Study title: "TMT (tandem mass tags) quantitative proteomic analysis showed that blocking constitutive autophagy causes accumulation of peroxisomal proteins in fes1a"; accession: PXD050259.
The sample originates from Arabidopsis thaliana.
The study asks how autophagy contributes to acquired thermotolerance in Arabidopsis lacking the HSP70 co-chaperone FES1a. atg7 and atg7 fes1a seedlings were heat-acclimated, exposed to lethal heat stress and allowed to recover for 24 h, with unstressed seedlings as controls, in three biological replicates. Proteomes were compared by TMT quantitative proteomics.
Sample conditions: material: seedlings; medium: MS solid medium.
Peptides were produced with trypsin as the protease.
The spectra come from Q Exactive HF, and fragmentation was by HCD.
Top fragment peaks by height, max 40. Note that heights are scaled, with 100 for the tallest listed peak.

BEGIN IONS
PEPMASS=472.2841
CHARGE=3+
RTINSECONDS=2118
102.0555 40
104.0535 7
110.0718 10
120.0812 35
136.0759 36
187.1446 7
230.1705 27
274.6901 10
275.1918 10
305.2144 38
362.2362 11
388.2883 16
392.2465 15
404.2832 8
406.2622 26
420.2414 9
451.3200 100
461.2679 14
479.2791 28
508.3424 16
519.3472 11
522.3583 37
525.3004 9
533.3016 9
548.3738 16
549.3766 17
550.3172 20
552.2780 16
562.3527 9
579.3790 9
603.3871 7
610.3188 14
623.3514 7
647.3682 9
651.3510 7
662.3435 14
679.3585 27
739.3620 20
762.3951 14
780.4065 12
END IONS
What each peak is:
102.06: Imm-E
305.21: tag ion
392.25: b1
451.32: y1
461.27: b2-H2O
479.28: b2
522.36: y2
550.32: b3
679.36: b4
762.40: b5-H2O
780.41: b5
Proposed peptides:
1. (tmtpro)-SSAETLAK(tmtpro), 99%
Mods: a TMTpro tag on the N-terminus and a TMTpro tag on K8
Molecular formula: C49[13C]14H109N11[15N]4O20
Precursor error: -1.4 ppm
Bonds covered: 7 of 7